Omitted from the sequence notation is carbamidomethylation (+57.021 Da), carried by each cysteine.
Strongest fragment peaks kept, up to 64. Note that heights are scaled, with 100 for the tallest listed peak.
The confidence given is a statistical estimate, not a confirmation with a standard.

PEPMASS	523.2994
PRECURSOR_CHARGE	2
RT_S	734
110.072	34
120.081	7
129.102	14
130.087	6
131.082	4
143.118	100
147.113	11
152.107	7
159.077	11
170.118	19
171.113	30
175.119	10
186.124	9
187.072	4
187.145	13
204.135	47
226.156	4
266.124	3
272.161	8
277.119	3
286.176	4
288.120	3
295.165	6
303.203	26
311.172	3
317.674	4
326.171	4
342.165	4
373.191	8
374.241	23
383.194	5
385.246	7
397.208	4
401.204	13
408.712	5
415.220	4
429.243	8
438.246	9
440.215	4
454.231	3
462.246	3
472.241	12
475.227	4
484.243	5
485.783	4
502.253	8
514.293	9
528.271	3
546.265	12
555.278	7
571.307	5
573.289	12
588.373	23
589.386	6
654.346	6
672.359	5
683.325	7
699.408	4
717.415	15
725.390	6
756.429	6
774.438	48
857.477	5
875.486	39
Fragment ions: 147.113 (y1 +K) | 204.135 (y2 +G) | 303.203 (y3 +V) | 374.241 (y4 +A) | 588.373 (y5 +K(hib)) | 717.415 (y6 +E) | 774.438 (y7 +G) | 875.486 (y8 +T) | 438.246 (y8++) | 171.113 (b2 +GL) | 272.161 (b3 +T) | 672.359 (b6 +GEK(hib)) | 129.102 (y1-H2O) | 130.087 (y1-NH3) | 186.124 (y2-H2O) | 286.176 (y3-NH3) | 699.408 (y6-H2O) | 756.429 (y7-H2O) | 857.477 (y8-H2O) | 429.243 (y8-H2O++) | 485.783 (y9-H2O++) | 311.172 (b4-H2O) | 440.215 (b5-H2O) | 654.346 (b6-H2O) | 725.390 (b7-H2O) | 143.118 (a2) | 514.293 (precursor-H2O++) | 131.082 (int. TG-CO) | 159.077 (int. TG) | 187.072 (int. GE) | 288.120 (int. TGE) | 383.194 (int. GEK(hib)-H2O) | 385.246 (int. K(hib)AV) | 397.208 (int. EK(hib)A-H2O) | 401.204 (int. GEK(hib)) | 415.220 (int. EK(hib)A) | 472.241 (int. GEK(hib)A) | 502.253 (int. TGEK(hib))
Leading candidate: GLTGEK(hib)AVGK
Est. probability: 90%
Chemical formula: C45H80N12O16
Backbone bonds with an ion: 8 of 9
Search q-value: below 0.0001
Measured neutral mass: 1044.584 Da

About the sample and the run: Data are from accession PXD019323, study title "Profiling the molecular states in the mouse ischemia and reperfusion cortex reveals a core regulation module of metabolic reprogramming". Origin (species): Mus musculus. The peptides come from proteins digested with trypsin. Mass spectrometer: Q Exactive Plus. Fragmentation method: HCD.